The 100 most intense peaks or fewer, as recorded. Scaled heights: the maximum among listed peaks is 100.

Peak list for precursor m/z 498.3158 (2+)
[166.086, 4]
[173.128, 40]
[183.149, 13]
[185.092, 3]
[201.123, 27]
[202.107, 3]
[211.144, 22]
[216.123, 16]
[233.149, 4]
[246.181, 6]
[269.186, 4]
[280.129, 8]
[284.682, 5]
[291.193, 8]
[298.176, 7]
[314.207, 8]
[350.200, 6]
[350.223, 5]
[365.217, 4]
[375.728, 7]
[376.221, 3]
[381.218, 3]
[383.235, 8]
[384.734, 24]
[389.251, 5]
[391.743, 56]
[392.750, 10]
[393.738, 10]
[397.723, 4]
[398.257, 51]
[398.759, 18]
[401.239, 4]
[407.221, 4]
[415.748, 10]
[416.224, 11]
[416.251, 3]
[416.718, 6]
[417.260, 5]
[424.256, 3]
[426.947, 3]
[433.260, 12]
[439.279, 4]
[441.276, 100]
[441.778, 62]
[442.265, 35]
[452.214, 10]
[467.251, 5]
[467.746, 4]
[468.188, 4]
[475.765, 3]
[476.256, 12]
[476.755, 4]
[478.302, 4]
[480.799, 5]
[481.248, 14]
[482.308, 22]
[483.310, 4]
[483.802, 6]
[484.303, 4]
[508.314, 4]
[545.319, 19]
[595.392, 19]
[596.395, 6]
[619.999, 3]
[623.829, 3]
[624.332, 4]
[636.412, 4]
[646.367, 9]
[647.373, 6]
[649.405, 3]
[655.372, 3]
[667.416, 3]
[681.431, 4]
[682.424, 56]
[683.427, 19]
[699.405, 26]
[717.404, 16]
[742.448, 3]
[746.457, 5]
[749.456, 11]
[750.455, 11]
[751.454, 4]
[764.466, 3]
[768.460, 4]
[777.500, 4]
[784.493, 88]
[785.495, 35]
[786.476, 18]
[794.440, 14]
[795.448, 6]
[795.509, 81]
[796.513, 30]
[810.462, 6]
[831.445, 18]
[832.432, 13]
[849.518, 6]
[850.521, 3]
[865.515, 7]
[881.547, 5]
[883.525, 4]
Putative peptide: SILSIVHVK
Confidence in the match: 99%
PTMs: none
Theoretical neutral mass: 994.6175 Da
Mass error: -0.5 ppm
Bonds covered: 6 of 8
Organism: Homo sapiens
Observed mass: 994.617 Da
Order taken from the database: S1-I2, V6-H7
Assigned peaks:
ion	m/z
y7	795.509
y6	682.424
y7++	398.257
a2	173.128
y7 M+1	796.513
b2	201.123
y4	482.308
y5	595.392
y6 M+1	683.427
y7++ M+1	398.759
b7	750.455
b3	314.207
b7++	375.728
y2	246.181
b8	849.518
y5 M+1	596.395
y7-H2O++	389.251
b7 M+1	751.454
b4	401.239
y4 M+1	483.310
y7-H2O	777.500
b8 M+1	850.521
Likely interfering peptide: RFIGATANF, 2+, precursor 498.77. Ions: y1 166.086, y2 280.129, b3 417.260, y4 452.214, b5 545.319, b6 646.367, b7 717.404, b8 831.445

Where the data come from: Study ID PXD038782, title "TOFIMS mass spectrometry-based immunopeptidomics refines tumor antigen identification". The biological source of the sample is Homo sapiens. Sample details: extract: HLA ligand immunoaffinity purification; method: Orbitrap Fusion Lumos DDA. The peptides were analyzed without enzymatic digestion. Fragmented by CID.